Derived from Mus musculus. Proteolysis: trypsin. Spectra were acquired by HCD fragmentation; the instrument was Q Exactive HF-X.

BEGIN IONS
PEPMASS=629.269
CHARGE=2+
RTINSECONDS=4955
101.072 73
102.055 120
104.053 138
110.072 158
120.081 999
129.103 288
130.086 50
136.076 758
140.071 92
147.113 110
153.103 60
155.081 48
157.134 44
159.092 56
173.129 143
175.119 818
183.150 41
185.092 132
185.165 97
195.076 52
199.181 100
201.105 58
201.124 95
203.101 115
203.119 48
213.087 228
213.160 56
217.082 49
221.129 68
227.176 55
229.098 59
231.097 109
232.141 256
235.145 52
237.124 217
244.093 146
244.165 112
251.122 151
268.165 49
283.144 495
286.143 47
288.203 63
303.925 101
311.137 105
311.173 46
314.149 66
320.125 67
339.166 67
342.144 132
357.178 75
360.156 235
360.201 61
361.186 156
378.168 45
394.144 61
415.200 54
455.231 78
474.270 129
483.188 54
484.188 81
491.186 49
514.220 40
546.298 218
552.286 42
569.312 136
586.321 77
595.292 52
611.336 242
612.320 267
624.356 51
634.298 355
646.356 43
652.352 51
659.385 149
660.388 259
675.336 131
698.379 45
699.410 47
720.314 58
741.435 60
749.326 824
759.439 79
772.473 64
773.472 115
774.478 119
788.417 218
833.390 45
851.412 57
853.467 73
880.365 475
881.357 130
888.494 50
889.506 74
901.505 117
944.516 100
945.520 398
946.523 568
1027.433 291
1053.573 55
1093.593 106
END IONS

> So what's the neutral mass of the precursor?
Mass (neutral) 1256.523 Da, computed as (m/z − 1.00728) × 2.

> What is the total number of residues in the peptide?
Its length is 10 residues.

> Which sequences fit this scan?
ETFMDC[+57.0215]LEGR
Confidence in the match: confident, 99%

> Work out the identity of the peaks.
175.119 -> y1, 232.141 -> y2, 361.186 -> y3, 474.270 -> y4, 634.298 -> y5, 749.326 -> y6, 880.365 -> y7, 1027.433 -> y8, 514.220 -> y8(2+), 231.097 -> b2, 378.168 -> b3, 213.087 -> b2-H2O, 360.156 -> b3-H2O, 102.055 -> a1, 203.101 -> a2, 394.144 -> int FMD, 104.053 -> Imm-M, 120.081 -> Imm-F
Further peaks fit a co-eluting peptide: YFGDIISVGQR (2+), giving 311.137 -> b2, 360.201 -> y3, 483.188 -> b4, 546.298 -> y5, 659.385 -> y6, 772.473 -> y7, 944.516 -> y9